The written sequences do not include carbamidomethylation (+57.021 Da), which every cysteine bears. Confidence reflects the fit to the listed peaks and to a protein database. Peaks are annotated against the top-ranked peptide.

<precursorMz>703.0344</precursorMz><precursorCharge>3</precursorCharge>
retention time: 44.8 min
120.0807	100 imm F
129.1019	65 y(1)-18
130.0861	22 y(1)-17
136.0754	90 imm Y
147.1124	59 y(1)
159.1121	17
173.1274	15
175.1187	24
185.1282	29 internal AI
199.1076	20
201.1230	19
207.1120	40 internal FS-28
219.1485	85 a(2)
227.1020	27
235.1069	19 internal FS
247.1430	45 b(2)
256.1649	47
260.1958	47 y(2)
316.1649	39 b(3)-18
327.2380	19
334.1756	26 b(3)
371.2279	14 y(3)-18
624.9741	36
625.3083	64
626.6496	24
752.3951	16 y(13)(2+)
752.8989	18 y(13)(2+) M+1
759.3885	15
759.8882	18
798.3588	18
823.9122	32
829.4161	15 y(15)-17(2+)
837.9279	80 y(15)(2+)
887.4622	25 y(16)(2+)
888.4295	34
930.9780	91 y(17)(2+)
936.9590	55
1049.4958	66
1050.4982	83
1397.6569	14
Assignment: VFSVGNSYQGRPQNAIEIK, probability 0.90
Mods: none; Calculated monoisotopic mass: 2106.0858 Da; Explained intensity: 59%; Backbone bonds with an ion: 6 of 18; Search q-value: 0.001; Source protein: Carboxypeptidase B-like (LOC116293333, A0A6P8HLJ0); Location: 141-159; Neutral mass: 2106.081 Da; Order not shown by the fragments: V1-F2, G5-N6, S7-E17

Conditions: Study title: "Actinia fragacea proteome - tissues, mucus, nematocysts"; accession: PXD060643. Sample source (organism): Actinia fragacea. Conditions of this sample: material: nematocysts; extract: SDT buffer protein extract, trypsin digest. The peptides come from proteins digested with trypsin. Instrument of acquisition: Q Exactive HF.